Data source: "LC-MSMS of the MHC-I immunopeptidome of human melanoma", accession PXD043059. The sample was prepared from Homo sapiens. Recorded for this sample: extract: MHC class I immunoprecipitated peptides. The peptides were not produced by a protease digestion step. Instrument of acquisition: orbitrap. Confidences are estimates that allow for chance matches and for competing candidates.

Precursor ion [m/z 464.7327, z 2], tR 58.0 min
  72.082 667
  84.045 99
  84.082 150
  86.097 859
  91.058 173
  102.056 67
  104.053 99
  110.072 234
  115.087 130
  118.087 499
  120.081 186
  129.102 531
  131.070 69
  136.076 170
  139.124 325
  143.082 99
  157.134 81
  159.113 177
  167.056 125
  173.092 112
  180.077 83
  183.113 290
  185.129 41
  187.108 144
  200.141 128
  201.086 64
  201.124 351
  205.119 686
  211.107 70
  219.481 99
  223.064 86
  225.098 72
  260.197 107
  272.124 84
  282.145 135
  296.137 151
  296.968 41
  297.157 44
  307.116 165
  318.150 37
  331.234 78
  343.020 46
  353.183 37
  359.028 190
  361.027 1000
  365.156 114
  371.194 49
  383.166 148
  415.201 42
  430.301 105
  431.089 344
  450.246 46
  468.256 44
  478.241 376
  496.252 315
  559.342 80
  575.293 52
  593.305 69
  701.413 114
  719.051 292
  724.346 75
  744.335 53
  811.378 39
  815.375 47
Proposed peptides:
- SAHSLPMSV (99%)
Modifications: none; Formula: C39H65N11O13S; Calculated monoisotopic mass: 927.4484 Da; Error: +2.6 ppm; Matched intensity: 47%; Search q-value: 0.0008; Species: Homo sapiens; Observed mass: 927.451 Da
Fragment assignments:
72.08	imm. V
86.10	imm. L/I
104.05	imm. M
110.07	imm. H
118.09	y1
183.11	internal SL-H2O
187.11	y2-H2O
201.12	internal SL
205.12	y2
225.10	internal HS
296.14	b3
297.16	b6(2+)
318.15	y3-H2O
365.16	b4-H2O
383.17	b4
415.20	y4-H2O
468.26	a5
478.24	b5-H2O
496.25	b5
575.29	b6-H2O
593.31	b6
724.35	b7
811.38	b8
Probable co-eluting peptide: EVAAEVAKL (2+, m/z 465.27): y2 260.20, y3 331.23, b4 371.19, y4 430.30, y5 559.34